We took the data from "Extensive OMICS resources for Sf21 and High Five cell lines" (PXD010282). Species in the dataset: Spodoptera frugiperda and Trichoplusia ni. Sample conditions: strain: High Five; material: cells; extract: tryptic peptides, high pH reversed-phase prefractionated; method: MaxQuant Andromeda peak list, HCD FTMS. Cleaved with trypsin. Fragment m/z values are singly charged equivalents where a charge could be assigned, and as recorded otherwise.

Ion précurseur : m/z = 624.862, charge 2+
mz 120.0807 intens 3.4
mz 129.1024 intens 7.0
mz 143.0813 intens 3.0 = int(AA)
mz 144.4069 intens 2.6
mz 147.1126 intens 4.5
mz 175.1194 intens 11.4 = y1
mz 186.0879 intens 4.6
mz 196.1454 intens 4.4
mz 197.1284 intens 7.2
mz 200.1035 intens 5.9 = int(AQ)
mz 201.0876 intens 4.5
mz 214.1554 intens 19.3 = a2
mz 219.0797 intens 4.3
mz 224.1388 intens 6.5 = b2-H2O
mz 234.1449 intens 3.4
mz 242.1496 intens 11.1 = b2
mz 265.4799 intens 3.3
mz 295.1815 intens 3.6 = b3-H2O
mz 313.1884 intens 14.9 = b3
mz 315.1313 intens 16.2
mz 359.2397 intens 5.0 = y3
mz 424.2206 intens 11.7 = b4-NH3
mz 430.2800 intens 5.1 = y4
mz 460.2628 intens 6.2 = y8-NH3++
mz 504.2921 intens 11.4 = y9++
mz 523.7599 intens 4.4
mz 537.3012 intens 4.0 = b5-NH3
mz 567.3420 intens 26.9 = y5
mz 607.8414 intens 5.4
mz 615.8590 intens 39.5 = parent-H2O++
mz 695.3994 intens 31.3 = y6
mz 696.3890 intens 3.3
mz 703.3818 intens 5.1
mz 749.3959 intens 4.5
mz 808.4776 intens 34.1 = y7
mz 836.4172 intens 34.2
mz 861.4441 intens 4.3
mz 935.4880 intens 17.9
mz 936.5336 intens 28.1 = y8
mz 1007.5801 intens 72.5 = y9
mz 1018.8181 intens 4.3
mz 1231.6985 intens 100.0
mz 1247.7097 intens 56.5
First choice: QLAQLQHAALR
Conf.: 99%
Alternative assignments: nothing close
Chemical formula: C54H93N19O15 | Theoretical neutral mass: 1247.7099 Da | Intensity explained: 54% | Protein match: TATA element modulatory factor (LOC113498367, A0A7E5W0R4) | Taxon: Trichoplusia ni | Neutral mass: 1247.709 Da | Residues whose order the peaks leave open: Q1-L2, A9-L10